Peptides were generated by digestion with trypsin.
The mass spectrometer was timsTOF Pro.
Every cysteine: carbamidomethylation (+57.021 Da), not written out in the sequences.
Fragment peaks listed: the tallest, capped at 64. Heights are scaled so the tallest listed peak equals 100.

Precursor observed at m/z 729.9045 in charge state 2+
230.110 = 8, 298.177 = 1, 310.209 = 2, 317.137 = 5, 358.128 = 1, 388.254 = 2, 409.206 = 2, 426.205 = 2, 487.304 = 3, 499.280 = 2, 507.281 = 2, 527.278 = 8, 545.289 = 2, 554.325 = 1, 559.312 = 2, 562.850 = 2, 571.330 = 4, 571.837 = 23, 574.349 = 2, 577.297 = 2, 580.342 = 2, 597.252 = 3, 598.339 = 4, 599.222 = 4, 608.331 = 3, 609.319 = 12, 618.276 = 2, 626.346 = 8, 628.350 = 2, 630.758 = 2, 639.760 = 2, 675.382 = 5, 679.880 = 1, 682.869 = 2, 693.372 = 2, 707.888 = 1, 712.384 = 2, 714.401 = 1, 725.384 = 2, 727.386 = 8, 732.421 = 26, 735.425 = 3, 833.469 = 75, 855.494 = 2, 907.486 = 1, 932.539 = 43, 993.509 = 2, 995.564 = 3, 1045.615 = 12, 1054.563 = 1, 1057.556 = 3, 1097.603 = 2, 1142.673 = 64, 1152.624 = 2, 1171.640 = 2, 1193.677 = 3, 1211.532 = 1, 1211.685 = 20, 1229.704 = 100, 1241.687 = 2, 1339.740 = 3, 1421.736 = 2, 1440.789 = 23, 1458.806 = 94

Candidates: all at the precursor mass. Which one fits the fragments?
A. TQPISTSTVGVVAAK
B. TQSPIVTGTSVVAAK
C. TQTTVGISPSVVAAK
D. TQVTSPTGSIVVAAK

Answer: B

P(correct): 99%
Assigned peaks:
b2: 230.11
int PIV: 310.21
y4: 388.25
b5: 527.28
y12++: 571.84
y6: 574.35
b6-H2O: 608.33
b6-NH3: 609.32
b6: 626.35
y8-H2O: 714.40
b7: 727.39
y8: 732.42
y9: 833.47
y10: 932.54
y11: 1045.62
y12: 1142.67
b12-H2O: 1152.62
y13-H2O: 1211.69
y13: 1229.70
b13: 1241.69
y14-H2O: 1339.74
precursor: 1458.81